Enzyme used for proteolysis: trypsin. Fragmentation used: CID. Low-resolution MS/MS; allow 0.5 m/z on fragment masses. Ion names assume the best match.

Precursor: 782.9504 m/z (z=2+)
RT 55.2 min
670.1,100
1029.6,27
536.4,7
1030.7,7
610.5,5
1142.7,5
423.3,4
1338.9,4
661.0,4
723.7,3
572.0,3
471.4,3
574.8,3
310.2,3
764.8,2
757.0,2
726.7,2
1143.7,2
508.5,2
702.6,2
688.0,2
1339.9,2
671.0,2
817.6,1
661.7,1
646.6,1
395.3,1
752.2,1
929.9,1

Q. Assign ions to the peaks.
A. y9 at 1029.6 | y10 at 1142.7 | y10^2 at 572.0 | y12 at 1338.9 | y12^2 at 670.1 | b4 at 423.3 | b5 at 536.4 | b13^2 at 723.7 | y12-H2O^2 at 661.0 | y9 iso1 at 1030.7 | y10 iso1 at 1143.7 | y12 iso1 at 1339.9

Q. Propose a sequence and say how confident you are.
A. ILPVLPDDLIERAT [high, 99%]